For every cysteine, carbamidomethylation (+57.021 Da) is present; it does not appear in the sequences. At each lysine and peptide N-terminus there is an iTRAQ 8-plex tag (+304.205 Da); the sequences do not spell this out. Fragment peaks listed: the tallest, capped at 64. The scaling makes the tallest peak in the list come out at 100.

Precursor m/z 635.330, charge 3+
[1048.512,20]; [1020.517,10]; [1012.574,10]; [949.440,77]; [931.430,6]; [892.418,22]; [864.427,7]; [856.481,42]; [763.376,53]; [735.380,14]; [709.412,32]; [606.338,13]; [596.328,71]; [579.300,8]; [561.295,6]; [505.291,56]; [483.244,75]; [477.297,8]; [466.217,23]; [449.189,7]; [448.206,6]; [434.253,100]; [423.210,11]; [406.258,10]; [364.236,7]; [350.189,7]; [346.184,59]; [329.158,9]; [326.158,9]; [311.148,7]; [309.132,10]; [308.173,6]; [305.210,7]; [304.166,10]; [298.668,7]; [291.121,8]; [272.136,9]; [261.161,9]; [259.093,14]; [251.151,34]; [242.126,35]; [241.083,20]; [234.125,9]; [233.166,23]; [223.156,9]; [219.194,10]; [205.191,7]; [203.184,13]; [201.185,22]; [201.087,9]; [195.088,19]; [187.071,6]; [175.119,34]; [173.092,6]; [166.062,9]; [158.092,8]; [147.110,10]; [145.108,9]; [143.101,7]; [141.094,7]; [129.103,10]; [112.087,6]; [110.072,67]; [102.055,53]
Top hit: EAEEEGVFILHGNR
Probability correct: 99%
Elemental formula: C76[13C]7H130N23[15N]O27
Bond coverage: 11 of 13
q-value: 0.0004
From protein: Glucoside xylosyltransferase 1 (Gxylt1, Q6GX83)
Location: 349-362
Residues the ladder does not order: G12-N13
Peak assignments: y1 (175.12); y3 (346.18); y4 (483.24); y4(2+) (242.13); y5 (596.33); y5(2+) (298.67); y6 (709.41); y7 (856.48); y9 (1012.57); b1 (434.25); b2 (505.29); b4 (763.38); b5 (892.42); b6 (949.44); b7 (1048.51); y1-NH3 (158.09); y2-NH3 (272.14); y3-NH3 (329.16); y4-NH3 (466.22); y5-NH3 (579.30); b6-H2O (931.43); a1 (406.26); a2 (477.30); a3 (606.34); a4 (735.38); a5 (864.43); a7 (1020.52); internal AE-CO (173.09); internal EG (187.07); internal HG (195.09); internal AE (201.09); internal LH-CO (223.16); internal FI-CO (233.17); internal EE-H2O (241.08); internal LH (251.15); internal EE (259.09); internal FI (261.16); internal GVF (304.17); internal LHG (308.17); internal HGN (309.13); internal ILH (364.24); Imm-E (102.06); Imm-H (110.07); Imm-R-NH3 (112.09); intact tag (305.21)

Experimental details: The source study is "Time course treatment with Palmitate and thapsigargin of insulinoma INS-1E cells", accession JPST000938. The sample under study is from Rattus rattus. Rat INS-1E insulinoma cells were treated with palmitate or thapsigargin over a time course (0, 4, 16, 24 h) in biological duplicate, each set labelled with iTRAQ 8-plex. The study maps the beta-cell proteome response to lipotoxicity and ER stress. The sample: material: INS-1E insulinoma cells; strain: INS-1E. Protease used: trypsin. Mass spectrometer LTQ Orbitrap Velos, fragmentation HCD.